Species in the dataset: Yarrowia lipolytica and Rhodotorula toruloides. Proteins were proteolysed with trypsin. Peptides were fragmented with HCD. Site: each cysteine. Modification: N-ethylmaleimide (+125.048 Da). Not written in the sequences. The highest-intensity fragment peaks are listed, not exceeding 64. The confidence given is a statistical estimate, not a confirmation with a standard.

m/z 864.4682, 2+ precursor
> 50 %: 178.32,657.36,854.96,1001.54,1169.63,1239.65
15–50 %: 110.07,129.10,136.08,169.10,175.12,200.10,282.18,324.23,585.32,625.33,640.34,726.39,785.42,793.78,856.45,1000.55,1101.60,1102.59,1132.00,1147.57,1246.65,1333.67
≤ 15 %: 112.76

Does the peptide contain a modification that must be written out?
No modification to report.

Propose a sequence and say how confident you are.
APLLSVYQAGAPLENGK
Confidence: firm, 99%

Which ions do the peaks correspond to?
y6+ 657.36
y8+ 785.42
y9+ 856.45
y11+ 1147.57
y12+ 1246.65
y13+ 1333.67
b2+ 169.10
b3+ 282.18
b10+ 1000.55
y1-H2O+ 129.10
y6-NH3+ 640.34
int(AGA) 200.10
int(PLL) 324.23
immonium Y 136.08

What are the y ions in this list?
y6, y8, y9, y11, y12 and y13.